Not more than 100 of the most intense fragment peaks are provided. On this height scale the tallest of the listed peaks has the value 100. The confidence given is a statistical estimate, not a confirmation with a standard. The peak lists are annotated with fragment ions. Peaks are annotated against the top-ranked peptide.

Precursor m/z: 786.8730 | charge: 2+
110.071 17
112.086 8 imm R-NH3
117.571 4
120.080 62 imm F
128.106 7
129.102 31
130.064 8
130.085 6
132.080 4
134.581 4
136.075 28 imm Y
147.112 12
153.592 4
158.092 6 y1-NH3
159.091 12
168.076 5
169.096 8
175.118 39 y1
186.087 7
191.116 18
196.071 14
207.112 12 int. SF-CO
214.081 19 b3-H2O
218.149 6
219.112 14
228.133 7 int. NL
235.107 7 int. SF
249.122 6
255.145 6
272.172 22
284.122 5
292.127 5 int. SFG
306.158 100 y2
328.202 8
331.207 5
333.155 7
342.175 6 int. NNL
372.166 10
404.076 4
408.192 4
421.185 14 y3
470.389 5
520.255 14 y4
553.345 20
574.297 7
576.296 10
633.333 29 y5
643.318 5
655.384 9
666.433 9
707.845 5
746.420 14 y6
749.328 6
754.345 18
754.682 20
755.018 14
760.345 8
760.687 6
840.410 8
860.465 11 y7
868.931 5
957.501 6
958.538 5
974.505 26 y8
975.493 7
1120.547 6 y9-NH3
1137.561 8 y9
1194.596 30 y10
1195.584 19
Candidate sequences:
- GSSFGYNNLIVDMR (prob. 99%)
PTMs: none
Elemental formula: C68H105N19O22S
Error: -5.6 ppm
Matched intensity: 50%
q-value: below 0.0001
Organism: Nitrospira moscoviensis
Neutral mass: 1571.731 Da

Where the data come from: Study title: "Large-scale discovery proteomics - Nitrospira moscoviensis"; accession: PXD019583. Organism: Nitrospira moscoviensis. Experimental condition: run type: fraction series; strain: M-1; genome: NZ_CP011801.1; material: cells; medium: NOB mineral salts medium with nitrite; setting: membrane bioreactor, steady state; extract: soluble protein fraction, high pH reversed-phase fractionated; fraction: high pH fraction 6. The proteins had been digested by trypsin. The mass spectrometer was Q Exactive.